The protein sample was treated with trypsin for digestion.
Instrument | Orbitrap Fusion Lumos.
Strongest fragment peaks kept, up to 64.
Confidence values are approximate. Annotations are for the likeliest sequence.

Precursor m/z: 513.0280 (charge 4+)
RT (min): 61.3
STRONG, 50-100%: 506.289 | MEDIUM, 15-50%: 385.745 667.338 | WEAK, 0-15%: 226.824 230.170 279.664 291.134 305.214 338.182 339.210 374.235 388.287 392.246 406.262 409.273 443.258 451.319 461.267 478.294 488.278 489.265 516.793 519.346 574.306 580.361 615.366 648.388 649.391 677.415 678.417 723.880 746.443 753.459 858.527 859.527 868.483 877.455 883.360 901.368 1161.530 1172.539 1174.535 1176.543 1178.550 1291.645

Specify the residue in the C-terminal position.
K (lysine).

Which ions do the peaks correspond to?
506.289 = b2, 667.338 = y8²⁺, 385.745 = y3²⁺, 451.319 = y1, 516.793 = y5²⁺, 392.246 = b1, 478.294 = a2, 723.880 = y9²⁺, 488.278 = b2-H2O, 305.214 = tag ion, 574.306 = y6²⁺, 443.258 = y4²⁺, 489.265 = b2-NH3, 753.459 = y3-NH3, 868.483 = y4-NH3

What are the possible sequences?
(tmtpro)-SNPLGEDFDYRK(tmtpro)
Reliability: very high